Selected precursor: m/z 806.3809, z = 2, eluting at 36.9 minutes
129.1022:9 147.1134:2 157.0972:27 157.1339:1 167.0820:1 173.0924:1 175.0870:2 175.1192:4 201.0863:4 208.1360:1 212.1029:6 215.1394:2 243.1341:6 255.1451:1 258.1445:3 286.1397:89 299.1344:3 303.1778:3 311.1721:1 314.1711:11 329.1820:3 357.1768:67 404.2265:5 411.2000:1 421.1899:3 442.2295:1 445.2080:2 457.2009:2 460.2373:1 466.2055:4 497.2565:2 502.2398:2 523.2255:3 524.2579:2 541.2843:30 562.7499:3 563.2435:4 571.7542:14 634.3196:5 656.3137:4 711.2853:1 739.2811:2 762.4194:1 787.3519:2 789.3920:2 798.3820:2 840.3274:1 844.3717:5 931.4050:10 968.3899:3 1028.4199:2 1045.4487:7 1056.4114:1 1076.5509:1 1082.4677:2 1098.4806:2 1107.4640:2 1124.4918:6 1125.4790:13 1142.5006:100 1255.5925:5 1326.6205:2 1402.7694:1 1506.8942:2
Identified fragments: 175.1192 [y1+], 303.1778 [y2+], 404.2265 [y3+], 541.2843 [y4+], 656.3137 [y5+], 787.3519 [y6+], 844.3717 [y7+], 931.4050 [y8+], 466.2055 [y8++], 1045.4487 [y9+], 523.2255 [y9++], 1142.5006 [y10+], 571.7542 [y10++], 1255.5925 [y11+], 1326.6205 [y12+], 157.0972 [b1+], 286.1397 [b2+], 357.1768 [b3+], 524.2579 [y4-NH3+], 457.2009 [y8-H2O++], 1028.4199 [y9-NH3+], 1124.4918 [y10-H2O+], 1125.4790 [y10-NH3+], 562.7499 [y10-H2O++], 563.2435 [y10-NH3++], 129.1022 [a1+], 258.1445 [a2+], 329.1820 [a3+], 173.0924 [internal EA-CO], 201.0863 [internal EA], 212.1029 [internal PN], 299.1344 [internal PNS], 314.1711 [internal EAI]
Assignment: [+43.0058]-LEAIPNSGMDHTQR
Confidence: 0.99
Next best: nothing close
Mods: carbamylation on the N-terminus | Formula: C65H106N22O24S | Theoretical neutral mass: 1610.7471 Da | Error: +0.1 ppm | Explained intensity: 88% | Bond coverage: 13 of 13 | Order not fixed by the main ion series: none

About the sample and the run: Species sampled: Homo sapiens. The sample: clinical group: histologically normal; time: adult; material: monocytes; extract: basic reversed-phase peptide fractionation; method: basic reversed-phase fractionation, LTQ Orbitrap Elite; fraction: 17. Proteolysis: trypsin. MS2 fragmentation method: HCD.